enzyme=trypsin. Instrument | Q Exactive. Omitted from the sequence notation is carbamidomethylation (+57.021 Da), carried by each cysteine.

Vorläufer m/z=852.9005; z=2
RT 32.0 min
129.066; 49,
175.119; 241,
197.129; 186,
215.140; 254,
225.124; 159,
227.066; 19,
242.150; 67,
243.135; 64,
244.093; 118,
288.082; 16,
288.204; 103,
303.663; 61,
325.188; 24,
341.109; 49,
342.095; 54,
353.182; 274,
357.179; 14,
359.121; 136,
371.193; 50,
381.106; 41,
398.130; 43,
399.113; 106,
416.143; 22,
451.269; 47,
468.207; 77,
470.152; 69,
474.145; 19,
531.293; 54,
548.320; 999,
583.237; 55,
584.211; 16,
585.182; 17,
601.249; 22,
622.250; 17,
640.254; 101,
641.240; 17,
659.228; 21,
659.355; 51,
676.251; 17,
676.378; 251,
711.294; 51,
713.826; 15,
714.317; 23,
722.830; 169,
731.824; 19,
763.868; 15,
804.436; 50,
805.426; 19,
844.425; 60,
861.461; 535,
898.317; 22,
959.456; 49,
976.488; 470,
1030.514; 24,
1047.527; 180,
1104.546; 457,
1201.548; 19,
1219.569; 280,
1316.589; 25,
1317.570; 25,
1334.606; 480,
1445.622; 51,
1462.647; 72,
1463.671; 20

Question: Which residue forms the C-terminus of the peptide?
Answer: R, arginine.

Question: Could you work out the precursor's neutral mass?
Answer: 1703.786 Da = 2 × (m/z − 1.00728).

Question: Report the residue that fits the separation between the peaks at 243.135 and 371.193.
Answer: Here the gap is 128.058, a match for glutamine (Q) with its residue mass of 128.059.

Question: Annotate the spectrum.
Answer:
175.119: y1 +R
288.204: y2 +L
451.269: y3 +Y
548.320: y4 +P
676.378: y5 +Q
804.436: y6 +Q
861.461: y7 +G
976.488: y8 +D
1047.527: y9 +A
1104.546: y10 +G
1219.569: y11 +D
1334.606: y12 +D
1462.647: y13 +Q
731.824: y13++
243.135: b2 +EL
371.193: b3 +Q
601.249: b5 +DD
531.293: y4-NH3
659.355: y5-NH3
844.425: y7-NH3
959.456: y8-NH3
1030.514: y9-NH3
1201.548: y11-H2O
1316.589: y12-H2O
1317.570: y12-NH3
1445.622: y13-NH3
722.830: y13-H2O++
225.124: b2-H2O
353.182: b3-H2O
468.207: b4-H2O
583.237: b5-H2O
584.211: b5-NH3
640.254: b6-H2O
641.240: b6-NH3
711.294: b7-H2O
215.140: a2
129.066: internal GA
242.150: internal LQ
244.093: internal QD
288.082: internal DDG
357.179: internal LQD
359.121: internal QDD
416.143: internal QDDG

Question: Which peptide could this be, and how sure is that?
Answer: ELQDDGADGQQPYLR
Confidence: 99%

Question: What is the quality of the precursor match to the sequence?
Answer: Compared with the calculated m/z (852.8948), the error amounts to +6.7 ppm.

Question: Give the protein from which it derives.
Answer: Large ribosomal RNA subunit accumulation protein YceD (NCTC10661_07538, A0AAE8NN24, Burkholderia cepacia), residues 68 to 82; number of other genes with the same peptide: 6.